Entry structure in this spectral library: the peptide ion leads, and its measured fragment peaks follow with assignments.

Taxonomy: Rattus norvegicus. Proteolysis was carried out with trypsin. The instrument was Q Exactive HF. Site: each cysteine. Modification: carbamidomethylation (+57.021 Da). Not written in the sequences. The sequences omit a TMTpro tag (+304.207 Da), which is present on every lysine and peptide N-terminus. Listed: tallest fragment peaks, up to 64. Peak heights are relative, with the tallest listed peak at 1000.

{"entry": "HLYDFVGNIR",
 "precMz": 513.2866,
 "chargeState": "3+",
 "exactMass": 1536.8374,
 "ions": [[110.071, 112, "imm(H)"], [120.081, 180, "imm(F)"], [136.076, 421, "imm(Y)"], [158.092, 30, "y1-NH3"], [172.072, 28, "int(GN)"], [175.119, 128, "y1"], [200.139, 13], [207.141, 13], [207.643, 296], [219.149, 27, "int(FV-CO)"], [221.640, 265, "b1^2+"], [230.170, 14], [233.180, 13], [235.108, 29, "int(DF-CO)"], [240.134, 13], [247.145, 13, "int(FV)"], [248.194, 17], [249.160, 40], [263.103, 26, "int(DF)"], [271.140, 30, "int(VGN)"], [271.177, 49, "y2-NH3"], [279.098, 43, "int(YD)"], [285.156, 13, "int(GNI)"], [288.203, 27, "y2"], [305.214, 82, "cleaved tag"], [323.225, 13], [356.229, 15], [361.198, 38], [385.220, 29, "y3-NH3"], [392.182, 28, "int(LYD)"], [402.246, 20, "y3"], [414.278, 228, "a1"], [425.214, 28], [426.166, 17, "int(YDF)"], [441.270, 42], [442.244, 36, "y4-NH3"], [442.273, 1000, "b1"], [451.320, 31], [459.267, 344, "y4"], [527.362, 80, "a2"], [534.284, 20], [541.309, 25, "y5-NH3"], [555.357, 334, "b2"], [558.336, 277, "y5"], [664.366, 14], [681.321, 12], [688.377, 20, "y6-NH3"], [690.426, 53, "a3"], [705.404, 462, "y6"], [718.421, 50, "b3"], [802.420, 12, "y7-H2O"], [803.405, 24, "y7-NH3"], [820.431, 559, "y7"], [830.415, 19], [833.447, 470, "b4"], [865.423, 14], [868.434, 14], [952.521, 40, "a5"], [965.484, 13, "y8-H2O"], [966.473, 14, "y8-NH3"], [980.516, 28, "b5"], [983.494, 337, "y8"], [993.479, 25], [1096.579, 74, "y9"]]}
Certainty: 99%

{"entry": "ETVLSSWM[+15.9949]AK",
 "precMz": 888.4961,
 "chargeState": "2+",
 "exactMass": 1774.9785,
 "ions": [[138.055, 47], [230.170, 109], [232.177, 32], [233.180, 65], [274.187, 51], [305.214, 112, "cleaved tag"], [323.225, 54], [348.256, 30], [388.288, 52], [418.299, 43], [434.257, 137, "b1"], [451.320, 155, "y1"], [465.245, 82], [522.357, 133, "y2"], [535.305, 135, "b2"], [550.334, 36], [578.329, 88], [605.394, 108, "y3-CH4SO"], [606.377, 56, "a3"], [634.373, 204, "b3"], [669.393, 51, "y3"], [747.458, 228, "b4"], [791.473, 84, "y4-CH4SO"], [834.489, 131, "b5"], [855.471, 36, "y4"], [878.505, 80, "y5-CH4SO"], [903.510, 87, "b6-H2O"], [921.521, 112, "b6"], [942.504, 41, "y5"], [965.537, 148, "y6-CH4SO"], [974.530, 46], [1016.548, 37], [1029.535, 78, "y6"], [1029.626, 59], [1077.619, 97], [1079.607, 115, "a7"], [1089.590, 69, "b7-H2O"], [1107.600, 56, "b7"], [1142.620, 50, "y7"], [1177.691, 30, "y8-CH4SO"], [1190.637, 68, "b8-CH4SO"], [1254.635, 43, "b8"], [1261.675, 47, "b9-CH4SO"], [1278.739, 48, "y9-CH4SO"], [1342.735, 30, "y9"], [1357.724, 37], [1407.781, 31], [1450.825, 39], [1479.812, 32], [1482.824, 46], [1533.837, 39], [1536.850, 39], [1550.848, 348], [1554.862, 502], [1578.951, 37], [1600.848, 49], [1606.947, 188], [1614.861, 229], [1618.871, 310], [1693.981, 43], [1711.986, 1000], [1747.042, 59], [1757.983, 49], [1775.990, 566, "precursor"]]}
Certainty: 99%

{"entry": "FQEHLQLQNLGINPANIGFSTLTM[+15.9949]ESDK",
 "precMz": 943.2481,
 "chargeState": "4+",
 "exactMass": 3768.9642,
 "ions": [[110.071, 35, "imm(H)"], [120.081, 114, "imm(F)"], [141.102, 36, "int(PA-CO)"], [169.097, 44, "int(PA)"], [212.103, 37, "int(NP)"], [228.134, 61, "int(NL)"], [249.090, 42, "int(TM[+15.9949])"], [283.140, 251, "int(NPA)"], [285.156, 52, "int(NLG)"], [305.215, 37, "cleaved tag"], [388.289, 41], [396.224, 59, "int(INPA)"], [397.183, 68, "int(NPAN)"], [436.219, 36], [451.320, 248, "y1"], [510.270, 58], [566.347, 185, "y2"], [653.380, 344, "y3"], [664.869, 114, "b8^2+"], [709.385, 79, "b3"], [764.936, 45], [782.423, 223, "y4"], [818.448, 57, "a4"], [846.443, 256, "b4"], [865.459, 105, "y5-CH4SO"], [929.456, 142, "y5"], [959.527, 187, "b5"], [966.506, 160, "y6-CH4SO"], [976.554, 38], [1012.492, 38, "y6-H2O"], [1030.505, 211, "y6"], [1059.590, 51, "a6"], [1079.590, 37, "y7-CH4SO"], [1087.586, 418, "b6"], [1143.589, 35, "y7"], [1172.676, 40, "a7"], [1200.672, 261, "b7"], [1217.698, 56], [1300.736, 46, "a8"], [1328.730, 38, "b8"], [1330.736, 66], [1414.778, 68, "a9"], [1425.752, 68, "b9-NH3"], [1442.772, 619, "b9"], [1538.841, 53, "b10-NH3"], [1555.857, 586, "b10"], [1595.855, 144, "b11-NH3"], [1612.878, 1000, "b11"], [1697.969, 108, "a12"], [1708.938, 57, "b12-NH3"], [1725.962, 451, "b12"], [1794.986, 60], [1812.011, 71, "a13"], [1822.983, 140, "b13-NH3"], [1840.005, 885, "b13"], [1886.002, 214], [1937.059, 114, "b14"], [1993.090, 182], [2008.096, 77, "b15"], [2105.114, 102, "b16-NH3"], [2122.138, 113, "b16"], [2218.201, 59, "b17-NH3"], [2235.223, 225, "b17"], [2275.221, 78, "b18-NH3"]]}
Certainty: 99%